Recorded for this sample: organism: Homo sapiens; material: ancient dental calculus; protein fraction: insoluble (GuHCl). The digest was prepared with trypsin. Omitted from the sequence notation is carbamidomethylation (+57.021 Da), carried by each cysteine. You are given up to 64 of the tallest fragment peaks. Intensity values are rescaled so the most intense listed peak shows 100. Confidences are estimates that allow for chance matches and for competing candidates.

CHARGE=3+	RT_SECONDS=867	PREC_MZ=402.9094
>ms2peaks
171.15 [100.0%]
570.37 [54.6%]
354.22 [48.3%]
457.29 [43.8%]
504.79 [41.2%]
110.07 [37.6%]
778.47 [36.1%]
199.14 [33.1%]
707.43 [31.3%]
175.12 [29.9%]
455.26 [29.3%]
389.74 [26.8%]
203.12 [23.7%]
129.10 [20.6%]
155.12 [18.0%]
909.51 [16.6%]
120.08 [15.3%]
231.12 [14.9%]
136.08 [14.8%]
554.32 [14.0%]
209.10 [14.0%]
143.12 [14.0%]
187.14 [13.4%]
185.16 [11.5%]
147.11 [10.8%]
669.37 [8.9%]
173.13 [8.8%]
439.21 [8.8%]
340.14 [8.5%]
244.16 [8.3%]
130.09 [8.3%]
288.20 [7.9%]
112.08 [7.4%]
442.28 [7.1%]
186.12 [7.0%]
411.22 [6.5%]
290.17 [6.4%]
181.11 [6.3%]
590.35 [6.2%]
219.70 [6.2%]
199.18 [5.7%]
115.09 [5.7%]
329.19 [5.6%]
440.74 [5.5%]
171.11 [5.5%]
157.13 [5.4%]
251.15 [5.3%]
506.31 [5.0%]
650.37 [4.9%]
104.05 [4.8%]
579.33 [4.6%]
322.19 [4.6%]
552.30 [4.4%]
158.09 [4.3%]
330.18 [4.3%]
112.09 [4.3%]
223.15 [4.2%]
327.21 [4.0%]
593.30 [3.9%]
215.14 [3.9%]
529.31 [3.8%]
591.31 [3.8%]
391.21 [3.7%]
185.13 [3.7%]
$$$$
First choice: VVVMAHLGRPK
Chance of being right: 99%
PTMs: none
Elemental formula: C54H95N17O12S
Calculated mass: 1205.7067 Da
Share of listed intensity explained: 73%
Annotation: 104.05 is immonium M, 110.07 is immonium H, 112.09 is immonium R-NH3, 129.10 is y1-H2O, 130.09 is y1-NH3, 143.12 is internal-LG-CO, 147.11 is y1, 171.11 is internal-LG, 171.15 is a2, 181.11 is internal-AH-CO, 199.14 is b2, 203.12 is internal-VM-CO, 209.10 is internal-AH, 223.15 is internal-HL-CO, 231.12 is internal-VM, 244.16 is y2, 251.15 is internal-HL, 322.19 is internal-AHL, 327.21 is internal-LGR, 330.18 is internal-VVM, 340.14 is internal-MAH, 354.22 is y6++, 389.74 is y7++, 439.21 is internal-VMAH, 455.26 is y8++, 457.29 is y4, 504.79 is y9++, 554.32 is y10++, 570.37 is y5, 707.43 is y6, 778.47 is y7, 909.51 is y8